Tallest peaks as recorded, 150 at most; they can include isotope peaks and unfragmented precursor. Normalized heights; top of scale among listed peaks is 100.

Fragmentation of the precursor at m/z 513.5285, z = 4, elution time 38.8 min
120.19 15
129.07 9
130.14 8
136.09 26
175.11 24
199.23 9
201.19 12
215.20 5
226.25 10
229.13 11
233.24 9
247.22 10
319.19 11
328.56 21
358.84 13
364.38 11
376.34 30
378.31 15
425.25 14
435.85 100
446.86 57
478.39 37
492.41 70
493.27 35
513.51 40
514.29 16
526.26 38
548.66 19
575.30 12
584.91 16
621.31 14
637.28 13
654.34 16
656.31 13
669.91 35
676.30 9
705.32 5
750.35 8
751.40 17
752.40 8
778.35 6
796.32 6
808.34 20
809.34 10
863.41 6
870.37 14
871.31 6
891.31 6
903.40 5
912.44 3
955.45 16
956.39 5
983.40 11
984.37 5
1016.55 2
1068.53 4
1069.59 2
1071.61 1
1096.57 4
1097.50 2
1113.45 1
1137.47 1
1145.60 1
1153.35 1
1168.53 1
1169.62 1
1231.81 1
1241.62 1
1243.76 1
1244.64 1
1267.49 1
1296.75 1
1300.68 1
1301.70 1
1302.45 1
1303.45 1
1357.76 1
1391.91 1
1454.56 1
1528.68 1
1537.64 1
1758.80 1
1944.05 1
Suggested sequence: QRAHYVDIIFGPQTLHR
Estimated probability: 0.99
Could also be: none close
Mods: none
Monoisotopic mass: 2050.0861 Da
Intensity explained: 60%
Bond coverage: 12 of 16
Precursor neutral mass: 2050.085 Da
Order taken from the database: Q1-H4, L15-H16
Labelled peaks: 120.19 = F immonium, 136.09 = Y immonium, 175.11 = y1, 247.22 = b4++, 328.56 = b5++ or b8+++, 376.34 = y6++, 378.31 = b6++, 425.25 = y3, 435.85 = b7++, 478.39 = y8++, 492.41 = b8++, 526.26 = y4, 548.66 = b9++, 637.28 = y5-NH3, 654.34 = y5, 656.31 = b5, 751.40 = y6, 752.40 = y6 isotope, 808.34 = y7, 809.34 = y7 isotope, 870.37 = b7, 871.31 = b7 isotope, 955.45 = y8, 956.39 = y8 isotope, 983.40 = b8, 984.37 = b8 isotope, 1068.53 = y9, 1069.59 = y9 isotope, 1096.57 = b9, 1097.50 = b9 isotope, 1296.75 = y11, 1300.68 = b11, 1301.70 = b11 isotope

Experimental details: Protease for the digest: trypsin. Spectra were acquired by HCD fragmentation; the instrument was Orbitrap Fusion. The fragment scans are low resolution (about ±0.5 m/z).